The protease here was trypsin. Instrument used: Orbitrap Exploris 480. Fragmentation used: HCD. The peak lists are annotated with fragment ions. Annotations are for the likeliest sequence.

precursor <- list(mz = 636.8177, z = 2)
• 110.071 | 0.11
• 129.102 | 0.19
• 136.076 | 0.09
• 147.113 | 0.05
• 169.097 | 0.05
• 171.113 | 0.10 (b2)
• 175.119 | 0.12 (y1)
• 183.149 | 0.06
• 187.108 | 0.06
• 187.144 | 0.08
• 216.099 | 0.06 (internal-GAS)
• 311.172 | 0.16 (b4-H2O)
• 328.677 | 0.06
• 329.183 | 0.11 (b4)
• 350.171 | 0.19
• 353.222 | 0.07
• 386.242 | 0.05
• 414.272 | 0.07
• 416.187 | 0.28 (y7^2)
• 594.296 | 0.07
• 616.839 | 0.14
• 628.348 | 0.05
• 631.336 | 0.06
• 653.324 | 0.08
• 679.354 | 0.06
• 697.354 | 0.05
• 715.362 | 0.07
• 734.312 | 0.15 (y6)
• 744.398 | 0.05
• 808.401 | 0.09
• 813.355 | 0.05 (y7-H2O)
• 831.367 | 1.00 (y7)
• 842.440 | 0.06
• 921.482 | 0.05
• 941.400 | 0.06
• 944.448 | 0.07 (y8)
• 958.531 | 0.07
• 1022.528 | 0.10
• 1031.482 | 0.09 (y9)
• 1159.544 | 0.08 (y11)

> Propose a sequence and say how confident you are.
1. IGASLPPSMEDR, 0.99

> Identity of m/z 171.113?
m/z: 171.113 | Ion: b2 | Description: the first 2 residues (IG), charge 1+

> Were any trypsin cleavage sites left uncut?
No missed sites.

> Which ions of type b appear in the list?
b2 and b4.